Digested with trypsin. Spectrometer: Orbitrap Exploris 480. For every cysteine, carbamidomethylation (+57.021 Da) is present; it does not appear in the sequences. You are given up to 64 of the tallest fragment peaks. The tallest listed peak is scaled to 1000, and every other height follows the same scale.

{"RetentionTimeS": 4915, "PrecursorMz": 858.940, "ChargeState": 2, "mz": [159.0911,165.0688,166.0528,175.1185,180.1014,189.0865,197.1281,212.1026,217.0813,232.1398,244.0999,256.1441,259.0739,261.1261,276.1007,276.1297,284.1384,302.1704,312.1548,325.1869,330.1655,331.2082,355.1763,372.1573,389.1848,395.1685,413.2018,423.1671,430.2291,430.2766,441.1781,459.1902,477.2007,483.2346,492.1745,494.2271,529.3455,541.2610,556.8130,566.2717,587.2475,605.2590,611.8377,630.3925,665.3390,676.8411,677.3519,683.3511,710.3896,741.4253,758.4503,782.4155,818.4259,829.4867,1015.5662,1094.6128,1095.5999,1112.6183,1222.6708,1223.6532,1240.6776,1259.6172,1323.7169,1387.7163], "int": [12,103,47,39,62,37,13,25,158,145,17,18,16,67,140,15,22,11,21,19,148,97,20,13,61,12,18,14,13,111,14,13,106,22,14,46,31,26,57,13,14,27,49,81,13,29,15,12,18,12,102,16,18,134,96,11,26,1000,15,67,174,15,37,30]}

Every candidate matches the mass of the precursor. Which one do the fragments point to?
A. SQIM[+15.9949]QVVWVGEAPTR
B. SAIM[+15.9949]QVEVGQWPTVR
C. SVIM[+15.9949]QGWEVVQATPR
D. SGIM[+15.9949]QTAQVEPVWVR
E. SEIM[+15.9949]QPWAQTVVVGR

E

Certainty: confident
Fragment ions: 159.0911 (immonium W) | 175.1185 (y1) | 189.0865 (a2) | 217.0813 (b2) | 232.1398 (y2) | 256.1441 (PW-CO internal) | 261.1261 (IM[+15.9949] internal) | 276.1007 (M[+15.9949]Q internal) | 284.1384 (PW internal) | 302.1704 (a3) | 312.1548 (b3-H2O) | 330.1655 (b3) | 331.2082 (y3) | 355.1763 (PWA internal) | 389.1848 (IM[+15.9949]Q internal) | 413.2018 (b4-CH4SO) | 430.2766 (y4) | 459.1902 (b4-H2O) | 477.2007 (b4) | 483.2346 (QPWA internal) | 529.3455 (y5) | 541.2610 (b5-CH4SO) | 556.8130 (y10²⁺) | 587.2475 (b5-H2O) | 605.2590 (b5) | 611.8377 (y11-H2O²⁺) | 630.3925 (y6) | 683.3511 (PWAQTV internal) | 741.4253 (y7-NH3) | 758.4503 (y7) | 829.4867 (y8) | 1015.5662 (y9) | 1094.6128 (y10-H2O) | 1095.5999 (y10-NH3) | 1112.6183 (y10) | 1222.6708 (y11-H2O) | 1223.6532 (y11-NH3) | 1240.6776 (y11) | 1323.7169 (y12-CH4SO) | 1387.7163 (y12)